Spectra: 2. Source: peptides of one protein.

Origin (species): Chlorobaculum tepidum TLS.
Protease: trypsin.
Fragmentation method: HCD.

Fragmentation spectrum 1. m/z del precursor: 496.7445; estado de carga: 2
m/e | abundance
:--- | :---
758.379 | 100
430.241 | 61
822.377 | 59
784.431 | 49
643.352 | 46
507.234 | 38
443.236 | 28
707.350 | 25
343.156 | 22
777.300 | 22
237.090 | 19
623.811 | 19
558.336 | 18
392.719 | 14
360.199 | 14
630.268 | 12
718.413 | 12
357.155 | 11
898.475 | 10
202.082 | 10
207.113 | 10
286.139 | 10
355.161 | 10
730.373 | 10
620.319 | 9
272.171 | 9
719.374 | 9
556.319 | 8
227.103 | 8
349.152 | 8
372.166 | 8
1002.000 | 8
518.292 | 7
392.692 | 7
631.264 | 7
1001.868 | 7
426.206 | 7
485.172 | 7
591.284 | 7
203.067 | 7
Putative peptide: GIDSIM[Oxidation]NAR
Reliability: 0.99
Lower-ranked matches: none close
Ions assigned: 286.139: b3 | 355.161: b4-H2O | 360.199: y3 | 443.236: y4-CH4SO | 507.234: y4 | 556.319: y5-CH4SO | 620.319: y5 | 643.352: y6-CH4SO | 707.350: y6 | 758.379: y7-CH4SO | 822.377: y7
Apparently also in the isolation window: IKNSFNPEKPGTR (3+, m/z 496.60): 430.241: y4 | 558.336: y5 | 784.431: y7 | 898.475: y8

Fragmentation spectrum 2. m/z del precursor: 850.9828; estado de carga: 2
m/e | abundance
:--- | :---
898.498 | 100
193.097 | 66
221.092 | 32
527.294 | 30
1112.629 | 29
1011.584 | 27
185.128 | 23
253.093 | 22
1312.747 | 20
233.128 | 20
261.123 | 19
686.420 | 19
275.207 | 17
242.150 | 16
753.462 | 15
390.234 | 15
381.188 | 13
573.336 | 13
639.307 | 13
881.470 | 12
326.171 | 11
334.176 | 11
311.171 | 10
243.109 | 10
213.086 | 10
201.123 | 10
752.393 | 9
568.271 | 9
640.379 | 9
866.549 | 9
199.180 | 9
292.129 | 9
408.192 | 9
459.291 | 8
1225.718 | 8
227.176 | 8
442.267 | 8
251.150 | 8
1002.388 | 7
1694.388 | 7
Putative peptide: AIGFSLTLPDINQALK
Reliability: 0.99
Lower-ranked matches: none close
Ions assigned: 185.128: b2 | 201.123: int(SL) | 213.086: int(PD) | 242.150: b3 | 243.109: int(NQ) | 292.129: int(GFS) | 326.171: int(LPD) | 442.267: y4-NH3 | 459.291: y4 | 568.271: int(PDINQ) | 573.336: y5 | 639.307: int(PDINQA) | 686.420: y6 | 881.470: y8-NH3 | 898.498: y8 | 1011.584: y9 | 1112.629: y10 | 1225.718: y11 | 1312.747: y12

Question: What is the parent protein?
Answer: N-acetyltransferase domain-containing protein (CT0983, Q8KDR2).

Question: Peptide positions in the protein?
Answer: AIGFSLTLPDINQALK (295-310), GIDSIMNAR (350-358).

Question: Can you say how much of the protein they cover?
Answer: The sequence coverage is 25 of 405 residues, equal to 6%.